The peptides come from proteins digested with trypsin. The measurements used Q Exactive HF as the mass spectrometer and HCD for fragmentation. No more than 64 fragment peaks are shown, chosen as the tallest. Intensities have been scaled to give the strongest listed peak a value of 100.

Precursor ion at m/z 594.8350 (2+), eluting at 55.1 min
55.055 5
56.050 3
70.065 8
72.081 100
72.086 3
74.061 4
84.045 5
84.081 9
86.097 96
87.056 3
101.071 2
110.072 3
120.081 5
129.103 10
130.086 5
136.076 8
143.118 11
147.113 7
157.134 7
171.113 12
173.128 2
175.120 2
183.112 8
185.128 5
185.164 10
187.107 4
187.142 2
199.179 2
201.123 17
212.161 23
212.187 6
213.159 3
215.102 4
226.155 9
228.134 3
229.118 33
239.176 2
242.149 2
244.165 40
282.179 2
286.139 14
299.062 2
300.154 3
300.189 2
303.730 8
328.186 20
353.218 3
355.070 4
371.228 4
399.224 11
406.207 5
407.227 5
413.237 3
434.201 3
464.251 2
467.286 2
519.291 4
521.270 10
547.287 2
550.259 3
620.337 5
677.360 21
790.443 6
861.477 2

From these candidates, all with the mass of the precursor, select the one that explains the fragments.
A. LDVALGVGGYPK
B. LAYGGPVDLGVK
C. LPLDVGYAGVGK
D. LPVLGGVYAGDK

A: LDVALGVGGYPK. b and y ions matched: 12 for A, 2 for B, 1 for C and 1 for D.

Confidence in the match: 99%
Assigned peaks: 147.113 y1+ +K, 244.165 y2+ +P, 407.227 y3+ +Y, 464.251 y4+ +G, 521.270 y5+ +G, 620.337 y6+ +V, 677.360 y7+ +G, 790.443 y8+ +L, 861.477 y9+ +A, 229.118 b2+ +LD, 328.186 b3+ +V, 399.224 b4+ +A, 129.103 y1-H2O+, 130.086 y1-NH3+, 226.155 y2-H2O+, 201.123 a2+, 300.189 a3+, 371.228 a4+, 143.118 internal-VA-CO, 157.134 internal-AL-CO, 171.113 internal-VA, 185.128 internal-AL, 187.107 internal-DV-CO, 215.102 internal-DV, 242.149 internal-ALG, 286.139 internal-DVA, 70.065 imm P, 72.081 imm V, 84.081 imm K-NH3, 86.097 imm L/I, 136.076 imm Y